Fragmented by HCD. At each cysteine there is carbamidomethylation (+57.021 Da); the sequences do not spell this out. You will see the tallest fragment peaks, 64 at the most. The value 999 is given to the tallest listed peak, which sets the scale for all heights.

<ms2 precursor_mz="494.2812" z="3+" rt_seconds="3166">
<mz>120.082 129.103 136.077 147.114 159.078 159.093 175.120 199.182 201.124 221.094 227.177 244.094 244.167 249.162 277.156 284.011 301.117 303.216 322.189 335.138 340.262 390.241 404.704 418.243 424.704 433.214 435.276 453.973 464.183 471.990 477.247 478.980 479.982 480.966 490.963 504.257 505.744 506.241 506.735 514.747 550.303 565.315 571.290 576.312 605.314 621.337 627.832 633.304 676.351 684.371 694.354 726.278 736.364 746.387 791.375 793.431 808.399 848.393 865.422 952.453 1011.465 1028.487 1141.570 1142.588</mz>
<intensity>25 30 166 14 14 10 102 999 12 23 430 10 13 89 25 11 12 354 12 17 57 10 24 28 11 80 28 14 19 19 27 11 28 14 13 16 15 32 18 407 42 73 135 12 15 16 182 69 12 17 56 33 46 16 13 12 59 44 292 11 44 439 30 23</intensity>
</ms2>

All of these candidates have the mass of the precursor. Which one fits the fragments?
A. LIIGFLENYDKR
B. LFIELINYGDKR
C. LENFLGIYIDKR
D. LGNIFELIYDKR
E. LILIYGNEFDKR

Answer: E
Count of matched b and y ions: 9 for A, 4 for B, 4 for C, 4 for D and 17 for E.

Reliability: 99%
Peak identities: [(120.08, "imm(F)"), (136.08, "imm(Y)"), (175.12, "y1"), (199.18, "a2"), (221.09, "int. YG"), (227.18, "b2"), (244.09, "int. NE"), (249.16, "int. IY-CO"), (277.16, "int. IY"), (301.12, "int. GNE"), (303.22, "y2"), (335.14, "int. YGN"), (340.26, "b3"), (390.24, "int. LIY"), (404.70, "y6 2+"), (418.24, "y3"), (424.70, "y7-NH3 2+"), (433.21, "y7 2+"), (464.18, "int. YGNE"), (505.74, "y8-H2O 2+"), (514.75, "y8 2+"), (565.32, "y4"), (571.29, "y9 2+"), (627.83, "y10 2+"), (676.35, "y5-H2O"), (684.37, "y11 2+"), (694.35, "y5"), (791.38, "y6-NH3"), (808.40, "y6"), (848.39, "y7-NH3"), (865.42, "y7"), (1011.47, "y8-NH3"), (1028.49, "y8"), (1141.57, "y9")]